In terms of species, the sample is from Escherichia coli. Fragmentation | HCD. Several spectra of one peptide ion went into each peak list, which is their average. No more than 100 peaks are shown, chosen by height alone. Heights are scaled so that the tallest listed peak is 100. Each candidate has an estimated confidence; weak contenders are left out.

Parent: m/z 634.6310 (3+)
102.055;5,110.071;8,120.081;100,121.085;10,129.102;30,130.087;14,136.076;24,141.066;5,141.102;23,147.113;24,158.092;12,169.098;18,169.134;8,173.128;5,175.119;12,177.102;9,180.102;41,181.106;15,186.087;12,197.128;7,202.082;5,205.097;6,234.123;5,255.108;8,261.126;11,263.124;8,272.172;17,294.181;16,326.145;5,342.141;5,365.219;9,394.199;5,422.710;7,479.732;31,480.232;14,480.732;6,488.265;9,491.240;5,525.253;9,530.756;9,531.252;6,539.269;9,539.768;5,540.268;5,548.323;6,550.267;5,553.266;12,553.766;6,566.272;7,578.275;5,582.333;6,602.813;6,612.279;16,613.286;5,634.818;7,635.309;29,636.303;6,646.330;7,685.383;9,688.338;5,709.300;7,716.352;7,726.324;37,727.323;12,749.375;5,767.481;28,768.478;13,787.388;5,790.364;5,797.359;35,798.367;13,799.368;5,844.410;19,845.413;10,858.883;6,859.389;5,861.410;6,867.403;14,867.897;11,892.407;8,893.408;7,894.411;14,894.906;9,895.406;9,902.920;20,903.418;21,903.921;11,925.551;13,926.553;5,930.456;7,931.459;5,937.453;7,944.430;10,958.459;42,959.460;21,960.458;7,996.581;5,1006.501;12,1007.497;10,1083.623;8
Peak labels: F immonium at 120.081, b9 at 958.459, y6 at 726.324, y7 at 797.359, b9 2+ at 479.732, y1-H2O at 129.102, y1 at 147.113, Y immonium at 136.076, a2 at 141.102, y16 2+ isotope at 903.418, b9 isotope at 959.460, y16 2+ at 902.920, b8 at 844.410, b2 at 169.098, y2 at 294.181, y5 at 612.279, b9 2+ isotope at 480.232, y16-NH3 2+ at 894.411, y15 2+ at 867.403, y1-NH3 at 130.087, y7 isotope at 798.367, internal-AN-CO at 158.092, y6 isotope at 727.323, b10 2+ at 553.266, internal-AN at 186.087, y16 2+ 2nd isotope at 903.921, y15 2+ isotope at 867.897, b8 isotope at 845.413, y8 at 944.430, F immonium isotope at 121.085, y3 at 365.219, y16-NH3 2+ isotope at 894.906, y4 at 525.253, y16-NH3 2+ 2nd isotope at 895.406, b4 at 488.265, y4 2+ at 263.124, b8 2+ at 422.710, y6-NH3 at 709.300, b6 at 716.352, a9 at 930.456, b9 2nd isotope at 960.458, b10 2+ isotope at 553.766, b9 2+ 2nd isotope at 480.732, y15-NH3 2+ at 858.883, b7 at 787.388, a9 isotope at 931.459, y7 2nd isotope at 799.368, y15-NH3 2+ isotope at 859.389, b7 2+ at 394.199, y5 isotope at 613.286, internal-NS at 202.082
Best candidate: PAYRPMAGNFANSC(+57.02)AFK [secure]
Chemical formula: C84H124N24O23S2
Share of listed intensity explained: 64%
Bond coverage: 14 of 16
Protein: Malate synthase G (glcB, P37330)
Protein positions: 675-691
Species: Escherichia coli
Stretches of unproven order: Y3-R4, P5-M6